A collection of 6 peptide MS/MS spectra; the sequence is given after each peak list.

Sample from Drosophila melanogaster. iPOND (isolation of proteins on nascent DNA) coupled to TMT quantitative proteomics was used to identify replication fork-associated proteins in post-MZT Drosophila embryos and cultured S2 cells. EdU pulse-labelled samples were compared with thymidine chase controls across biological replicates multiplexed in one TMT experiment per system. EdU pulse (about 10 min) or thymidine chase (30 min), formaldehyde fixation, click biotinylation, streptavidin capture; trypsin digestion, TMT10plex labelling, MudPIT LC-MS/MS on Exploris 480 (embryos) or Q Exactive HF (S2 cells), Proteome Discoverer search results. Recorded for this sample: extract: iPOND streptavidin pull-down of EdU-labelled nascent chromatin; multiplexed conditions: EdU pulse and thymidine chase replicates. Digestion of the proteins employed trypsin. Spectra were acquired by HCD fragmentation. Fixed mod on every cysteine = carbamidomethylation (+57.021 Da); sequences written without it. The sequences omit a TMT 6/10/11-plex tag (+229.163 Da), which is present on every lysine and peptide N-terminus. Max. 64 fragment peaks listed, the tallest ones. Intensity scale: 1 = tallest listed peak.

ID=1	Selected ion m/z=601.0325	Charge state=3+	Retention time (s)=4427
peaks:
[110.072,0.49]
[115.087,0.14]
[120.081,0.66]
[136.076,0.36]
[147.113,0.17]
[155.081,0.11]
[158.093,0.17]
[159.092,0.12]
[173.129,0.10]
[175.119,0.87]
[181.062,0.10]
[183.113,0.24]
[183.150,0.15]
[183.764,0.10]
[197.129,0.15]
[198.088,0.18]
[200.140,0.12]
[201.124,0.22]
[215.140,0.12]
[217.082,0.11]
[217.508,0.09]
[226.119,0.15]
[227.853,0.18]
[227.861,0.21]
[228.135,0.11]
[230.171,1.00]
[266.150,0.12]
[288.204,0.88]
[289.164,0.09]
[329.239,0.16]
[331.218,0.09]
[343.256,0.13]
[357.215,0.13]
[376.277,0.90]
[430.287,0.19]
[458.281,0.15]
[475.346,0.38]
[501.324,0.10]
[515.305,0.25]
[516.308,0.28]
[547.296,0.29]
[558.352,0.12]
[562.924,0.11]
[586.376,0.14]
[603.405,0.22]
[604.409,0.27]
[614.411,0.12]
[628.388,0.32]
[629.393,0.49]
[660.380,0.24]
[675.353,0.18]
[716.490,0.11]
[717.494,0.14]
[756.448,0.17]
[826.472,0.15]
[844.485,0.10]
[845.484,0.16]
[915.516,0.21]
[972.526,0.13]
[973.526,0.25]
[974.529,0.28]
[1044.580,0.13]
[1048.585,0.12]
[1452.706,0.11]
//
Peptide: VEGIQSELLQVK 0.99
Theoretical neutral mass: 1800.0762 Da
Taxon: Drosophila melanogaster
Identified fragments: 376.28: y1, 475.35: y2, 603.41: y3, 716.49: y4, 329.24: b1, 458.28: b2, 515.31: b3, 628.39: b4, 756.45: b5, 972.53: b7, 586.38: y3-NH3, 430.29: a2, 230.17: whole tag

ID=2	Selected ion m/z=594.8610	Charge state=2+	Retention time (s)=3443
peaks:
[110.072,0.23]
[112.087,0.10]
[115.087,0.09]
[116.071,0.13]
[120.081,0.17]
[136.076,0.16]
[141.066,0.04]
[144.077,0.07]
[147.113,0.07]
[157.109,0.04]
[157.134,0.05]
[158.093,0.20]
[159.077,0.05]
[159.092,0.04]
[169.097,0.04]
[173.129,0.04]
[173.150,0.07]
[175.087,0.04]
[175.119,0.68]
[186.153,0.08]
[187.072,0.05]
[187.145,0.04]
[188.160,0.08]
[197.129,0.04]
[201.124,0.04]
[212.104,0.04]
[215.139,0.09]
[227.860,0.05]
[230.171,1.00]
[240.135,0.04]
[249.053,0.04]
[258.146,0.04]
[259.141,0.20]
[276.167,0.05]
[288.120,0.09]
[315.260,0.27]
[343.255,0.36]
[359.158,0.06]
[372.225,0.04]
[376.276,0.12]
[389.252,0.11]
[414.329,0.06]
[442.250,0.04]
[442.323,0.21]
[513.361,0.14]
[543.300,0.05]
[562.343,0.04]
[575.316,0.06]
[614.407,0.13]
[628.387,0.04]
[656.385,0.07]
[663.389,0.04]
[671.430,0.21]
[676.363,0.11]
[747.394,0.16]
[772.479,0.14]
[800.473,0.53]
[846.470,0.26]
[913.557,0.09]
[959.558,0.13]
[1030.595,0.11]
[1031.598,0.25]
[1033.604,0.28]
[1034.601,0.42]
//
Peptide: LVATGEITR 0.99
Theoretical neutral mass: 1187.7077 Da
Taxon: Drosophila melanogaster
Identified fragments: 175.12: y1, 276.17: y2, 389.25: y3, 575.32: y5, 676.36: y6, 747.39: y7, 846.47: y8, 343.26: b1, 442.32: b2, 513.36: b3, 614.41: b4, 671.43: b5, 800.47: b6, 913.56: b7, 157.11: y1-H2O, 158.09: y1-NH3, 259.14: y2-NH3, 372.23: y3-NH3, 315.26: a1, 414.33: a2, 772.48: a6, 141.07: internal TG-H2O, 159.08: internal TG, 187.07: internal GE, 187.15: internal IT-CO, 197.13: internal IT-H2O, 215.14: internal IT, 288.12: internal TGE, 359.16: internal ATGE, 112.09: R-NH3 immonium, 230.17: whole tag

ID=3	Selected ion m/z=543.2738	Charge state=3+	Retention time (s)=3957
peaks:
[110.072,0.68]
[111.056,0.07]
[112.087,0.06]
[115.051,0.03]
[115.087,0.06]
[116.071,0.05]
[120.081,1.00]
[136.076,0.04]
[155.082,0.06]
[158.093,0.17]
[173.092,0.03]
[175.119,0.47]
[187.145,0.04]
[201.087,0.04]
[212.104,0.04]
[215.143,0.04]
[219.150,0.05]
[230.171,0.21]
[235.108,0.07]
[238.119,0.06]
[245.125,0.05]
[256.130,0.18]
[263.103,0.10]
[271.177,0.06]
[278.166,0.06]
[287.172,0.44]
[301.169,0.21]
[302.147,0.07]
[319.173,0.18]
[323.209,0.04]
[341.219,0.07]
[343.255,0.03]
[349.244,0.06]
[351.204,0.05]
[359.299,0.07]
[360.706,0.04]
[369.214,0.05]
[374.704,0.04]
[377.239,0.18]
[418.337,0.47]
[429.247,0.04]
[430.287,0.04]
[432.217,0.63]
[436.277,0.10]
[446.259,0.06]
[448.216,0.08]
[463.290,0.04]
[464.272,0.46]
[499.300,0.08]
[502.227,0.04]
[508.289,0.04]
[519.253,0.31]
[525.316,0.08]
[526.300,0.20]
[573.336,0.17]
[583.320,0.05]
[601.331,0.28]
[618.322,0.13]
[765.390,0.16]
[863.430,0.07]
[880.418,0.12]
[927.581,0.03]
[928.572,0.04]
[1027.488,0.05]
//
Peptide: FSHFDFVAEGSR 0.99
Theoretical neutral mass: 1626.7993 Da
Taxon: Drosophila melanogaster
Identified fragments: 175.12: y1, 319.17: y3, 448.22: y4, 519.25: y5, 618.32: y6, 765.39: y7, 880.42: y8, 1027.49: y9, 377.24: b1, 464.27: b2, 601.33: b3, 301.17: b3^2, 374.70: b4^2, 863.43: b5, 432.22: b5^2, 158.09: y1-NH3, 245.13: y2-NH3, 302.15: y3-NH3, 502.23: y5-NH3, 446.26: b2-H2O, 583.32: b3-H2O, 349.24: a1, 436.28: a2, 573.34: a3, 173.09: internal AE-CO, 201.09: internal AE, 235.11: internal FD-CO, 263.10: internal FD, 110.07: H immonium, 112.09: R-NH3 immonium, 120.08: F immonium, 230.17: whole tag

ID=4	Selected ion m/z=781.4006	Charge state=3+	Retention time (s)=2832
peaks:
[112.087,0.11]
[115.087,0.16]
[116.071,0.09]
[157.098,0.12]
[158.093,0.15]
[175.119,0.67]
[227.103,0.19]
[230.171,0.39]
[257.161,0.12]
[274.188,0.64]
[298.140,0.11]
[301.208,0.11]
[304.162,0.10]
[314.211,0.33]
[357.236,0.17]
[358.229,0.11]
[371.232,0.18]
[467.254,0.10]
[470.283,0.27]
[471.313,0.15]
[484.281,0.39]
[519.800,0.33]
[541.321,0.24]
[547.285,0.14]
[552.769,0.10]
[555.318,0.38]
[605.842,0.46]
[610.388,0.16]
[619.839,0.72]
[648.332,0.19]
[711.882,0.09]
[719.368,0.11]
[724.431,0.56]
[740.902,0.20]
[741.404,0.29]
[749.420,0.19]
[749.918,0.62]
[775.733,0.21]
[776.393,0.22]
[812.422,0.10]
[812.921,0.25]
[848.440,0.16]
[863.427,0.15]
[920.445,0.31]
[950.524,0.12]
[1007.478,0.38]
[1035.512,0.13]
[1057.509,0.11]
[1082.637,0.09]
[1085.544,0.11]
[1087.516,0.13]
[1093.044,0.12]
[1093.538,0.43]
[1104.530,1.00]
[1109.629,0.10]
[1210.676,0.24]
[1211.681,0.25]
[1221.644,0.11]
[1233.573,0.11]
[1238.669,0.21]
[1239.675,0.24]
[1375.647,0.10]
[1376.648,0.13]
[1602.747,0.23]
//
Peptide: AGLRNPEAAEPSGSGATGSEVR 0.99
Theoretical neutral mass: 2341.1825 Da
Taxon: Drosophila melanogaster
Identified fragments: 175.12: y1, 274.19: y2, 547.29: y5, 648.33: y6, 719.37: y7, 776.39: y8, 863.43: y9, 920.45: y10, 1007.48: y11, 1104.53: y12, 552.77: y12^2, 1233.57: y13, 1375.65: y15, 301.21: b1, 358.23: b2, 471.31: b3, 314.21: b4^2, 371.23: b5^2, 484.28: b7^2, 519.80: b8^2, 1109.63: b9, 555.32: b9^2, 1238.67: b10, 619.84: b10^2, 711.88: b12^2, 812.42: b15^2, 158.09: y1-NH3, 257.16: y2-NH3, 610.39: b4-NH3, 724.43: b5-NH3, 950.52: b7-NH3, 1221.64: b10-NH3, 1210.68: a10, 775.73: parent-NH3^3, 227.10: internal PE, 298.14: internal PEA, 112.09: R-NH3 immonium, 230.17: whole tag, 1211.68: a10 iso1, 1239.68: b10 iso1, 1376.65: y15 iso1

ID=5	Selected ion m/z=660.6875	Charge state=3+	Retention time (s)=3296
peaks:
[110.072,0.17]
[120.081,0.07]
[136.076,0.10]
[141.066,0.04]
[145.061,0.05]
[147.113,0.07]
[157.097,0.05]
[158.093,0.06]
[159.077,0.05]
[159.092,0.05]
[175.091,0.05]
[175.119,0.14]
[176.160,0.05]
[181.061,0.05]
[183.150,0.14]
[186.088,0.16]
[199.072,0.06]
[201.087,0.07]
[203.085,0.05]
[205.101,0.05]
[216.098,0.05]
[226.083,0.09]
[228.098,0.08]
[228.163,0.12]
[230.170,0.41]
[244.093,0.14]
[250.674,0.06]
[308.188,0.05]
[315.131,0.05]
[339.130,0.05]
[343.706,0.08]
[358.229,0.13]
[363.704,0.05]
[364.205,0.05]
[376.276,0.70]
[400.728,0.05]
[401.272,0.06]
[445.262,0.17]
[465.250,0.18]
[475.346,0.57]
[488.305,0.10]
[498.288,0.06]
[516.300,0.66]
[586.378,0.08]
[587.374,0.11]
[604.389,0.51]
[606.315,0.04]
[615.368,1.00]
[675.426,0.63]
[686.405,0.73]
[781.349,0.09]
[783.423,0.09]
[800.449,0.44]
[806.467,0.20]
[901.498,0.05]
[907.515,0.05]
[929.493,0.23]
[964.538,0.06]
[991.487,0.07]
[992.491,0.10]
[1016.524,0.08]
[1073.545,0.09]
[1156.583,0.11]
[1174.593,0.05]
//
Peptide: QSAVANESGTMAEVK 0.99
Theoretical neutral mass: 1979.0399 Da
Taxon: Drosophila melanogaster
Identified fragments: 376.28: y1, 475.35: y2, 604.39: y3, 675.43: y4, 806.47: y5, 907.52: y6, 964.54: y7, 358.23: b1, 445.26: b2, 516.30: b3, 615.37: b4, 686.41: b5, 800.45: b6, 929.49: b7, 1016.52: b8, 1073.55: b9, 1174.59: b10, 586.38: y3-H2O, 498.29: b3-H2O, 783.42: b6-NH3, 1156.58: b10-H2O, 488.31: a3, 587.37: a4, 901.50: a7, 141.07: internal SA-H2O, 145.06: internal SG, 158.09: internal AN-CO, 159.08: internal SA, 175.09: internal MA-CO, 186.09: internal AN, 201.09: internal AE, 203.09: internal MA, 216.10: internal NE-CO, 226.08: internal NE-H2O, 244.09: internal NE, 315.13: internal ANE, 230.17: whole tag

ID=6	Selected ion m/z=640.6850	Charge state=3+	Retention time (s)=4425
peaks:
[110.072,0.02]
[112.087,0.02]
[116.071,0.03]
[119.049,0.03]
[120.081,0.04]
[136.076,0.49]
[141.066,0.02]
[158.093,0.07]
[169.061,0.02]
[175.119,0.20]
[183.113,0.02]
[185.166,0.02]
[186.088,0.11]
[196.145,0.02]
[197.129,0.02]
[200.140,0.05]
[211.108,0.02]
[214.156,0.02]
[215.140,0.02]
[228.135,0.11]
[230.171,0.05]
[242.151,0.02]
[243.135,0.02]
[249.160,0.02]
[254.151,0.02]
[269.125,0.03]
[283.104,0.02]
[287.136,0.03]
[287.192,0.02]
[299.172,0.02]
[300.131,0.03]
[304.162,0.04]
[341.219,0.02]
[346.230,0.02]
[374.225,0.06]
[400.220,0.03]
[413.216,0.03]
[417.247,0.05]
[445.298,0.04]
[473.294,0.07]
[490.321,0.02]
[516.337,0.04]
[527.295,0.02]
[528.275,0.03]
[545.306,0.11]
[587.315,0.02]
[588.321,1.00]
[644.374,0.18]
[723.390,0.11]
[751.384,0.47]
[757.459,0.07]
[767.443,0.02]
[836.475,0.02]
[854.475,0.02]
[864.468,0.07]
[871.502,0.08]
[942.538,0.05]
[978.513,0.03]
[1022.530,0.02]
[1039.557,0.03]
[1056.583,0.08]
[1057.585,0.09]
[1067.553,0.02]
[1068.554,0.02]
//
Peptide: GSVDYINANLVQLER 0.99
Theoretical neutral mass: 1919.0315 Da
Identified fragments: 175.12: y1, 304.16: y2, 417.25: y3, 545.31: y4, 644.37: y5, 757.46: y6, 871.50: y7, 942.54: y8, 1056.58: y9, 287.19: b1, 374.23: b2, 473.29: b3, 588.32: b4, 751.38: b5, 864.47: b6, 978.51: b7, 158.09: y1-NH3, 287.14: y2-NH3, 400.22: y3-NH3, 527.30: y4-H2O, 528.28: y4-NH3, 854.48: y7-NH3, 1039.56: y9-NH3, 346.23: a2, 445.30: a3, 723.39: a5, 836.48: a6, 186.09: internal NA, 200.14: internal IN-CO, 214.16: internal QL-CO, 215.14: internal LE-CO, 228.14: internal IN, 242.15: internal QL, 243.14: internal LE, 299.17: internal INA, 300.13: internal NAN, 341.22: internal LVQ, 413.22: internal INAN, 112.09: R-NH3 immonium, 136.08: Y immonium, 230.17: whole tag, 1057.59: y9 iso1